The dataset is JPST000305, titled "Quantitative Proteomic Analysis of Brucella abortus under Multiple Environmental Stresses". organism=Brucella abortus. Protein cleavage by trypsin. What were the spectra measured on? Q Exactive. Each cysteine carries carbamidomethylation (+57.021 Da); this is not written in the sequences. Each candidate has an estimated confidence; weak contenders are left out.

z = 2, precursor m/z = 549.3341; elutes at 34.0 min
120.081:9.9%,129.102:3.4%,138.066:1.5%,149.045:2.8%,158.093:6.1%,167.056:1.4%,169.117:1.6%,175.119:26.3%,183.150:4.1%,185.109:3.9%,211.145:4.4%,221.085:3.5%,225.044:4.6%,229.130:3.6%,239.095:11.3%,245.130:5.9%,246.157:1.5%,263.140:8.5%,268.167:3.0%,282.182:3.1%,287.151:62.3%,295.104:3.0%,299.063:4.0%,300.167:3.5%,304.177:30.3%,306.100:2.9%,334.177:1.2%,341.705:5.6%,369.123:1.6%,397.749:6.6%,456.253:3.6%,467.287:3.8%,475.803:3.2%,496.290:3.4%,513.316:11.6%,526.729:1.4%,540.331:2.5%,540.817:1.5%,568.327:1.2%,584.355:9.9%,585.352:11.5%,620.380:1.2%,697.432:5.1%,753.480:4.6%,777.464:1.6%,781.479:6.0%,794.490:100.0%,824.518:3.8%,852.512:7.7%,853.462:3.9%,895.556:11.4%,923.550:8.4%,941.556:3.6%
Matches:
1) FRPLAPVAAR	firm
Mods: none
Molecular formula: C51H84N16O11
Calculated mass: 1096.6505 Da
Share of listed intensity explained: 83%
Bond coverage: 9 of 9
Protein: Hypothetical membrane protein (BruAb1_1197, Q57CU9)
Stretches of unproven order: none
Ions assigned: y8 at 794.49, b2-NH3 at 287.15, b2 at 304.18, y1 at 175.12, y5 at 513.32, b5 at 585.35, a9 at 895.56, y6 at 584.36, imm(F) at 120.08, b9 at 923.55, b8 at 852.51, y8²⁺ at 397.75, y1-NH3 at 158.09, b7 at 781.48, b6²⁺ at 341.71, y7 at 697.43, a7 at 753.48, internal PL at 211.15, internal PL-CO at 183.15, a8 at 824.52, y9-NH3²⁺ at 467.29, y2-NH3 at 229.13, y3-NH3 at 300.17, y5-NH3 at 496.29, y9²⁺ at 475.80, internal PLA at 282.18, internal APV at 268.17, precursor-H2O²⁺ at 540.33, y8-NH3 at 777.46, y2 at 246.16, precursor-NH3²⁺ at 540.82, b5-NH3 at 568.33